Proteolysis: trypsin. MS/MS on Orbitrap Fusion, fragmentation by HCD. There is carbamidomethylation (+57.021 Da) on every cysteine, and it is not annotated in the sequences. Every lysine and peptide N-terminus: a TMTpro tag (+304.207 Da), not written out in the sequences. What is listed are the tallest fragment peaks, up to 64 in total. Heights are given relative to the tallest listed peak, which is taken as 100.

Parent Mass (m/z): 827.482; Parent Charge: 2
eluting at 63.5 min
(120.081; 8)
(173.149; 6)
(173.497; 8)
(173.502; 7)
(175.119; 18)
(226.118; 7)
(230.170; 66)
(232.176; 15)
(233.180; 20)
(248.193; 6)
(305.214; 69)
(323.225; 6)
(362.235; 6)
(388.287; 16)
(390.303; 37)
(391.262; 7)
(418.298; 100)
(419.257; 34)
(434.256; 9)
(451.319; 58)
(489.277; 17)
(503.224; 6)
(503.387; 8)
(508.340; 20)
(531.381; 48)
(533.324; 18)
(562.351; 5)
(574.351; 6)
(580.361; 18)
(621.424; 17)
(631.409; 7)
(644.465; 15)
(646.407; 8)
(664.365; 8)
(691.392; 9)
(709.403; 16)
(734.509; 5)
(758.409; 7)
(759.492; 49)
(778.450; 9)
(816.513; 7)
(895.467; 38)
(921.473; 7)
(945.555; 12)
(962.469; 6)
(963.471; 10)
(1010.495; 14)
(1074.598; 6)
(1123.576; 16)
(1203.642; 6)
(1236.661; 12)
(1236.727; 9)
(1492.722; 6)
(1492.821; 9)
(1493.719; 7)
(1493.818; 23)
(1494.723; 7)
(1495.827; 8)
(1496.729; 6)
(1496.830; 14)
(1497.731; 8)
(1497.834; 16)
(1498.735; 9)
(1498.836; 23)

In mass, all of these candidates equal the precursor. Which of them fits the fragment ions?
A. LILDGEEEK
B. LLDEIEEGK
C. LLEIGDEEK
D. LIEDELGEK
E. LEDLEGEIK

A - LILDGEEEK. In terms of matched b and y ions, the counts are 15 for A, 8 for B, 10 for C, 8 for D and 4 for E.

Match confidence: very high, 99%
Peak assignments: 305.214 [cleaved tag], 390.303 [a1], 418.298 [b1], 451.319 [y1], 503.387 [a2], 531.381 [b2], 562.351 [y2-H2O], 580.361 [y2], 644.465 [b3], 691.392 [y3-H2O], 709.403 [y3], 759.492 [b4], 816.513 [b5], 895.467 [y5], 945.555 [b6], 1010.495 [y6], 1074.598 [b7], 1123.576 [y7], 1203.642 [b8], 1236.661 [y8]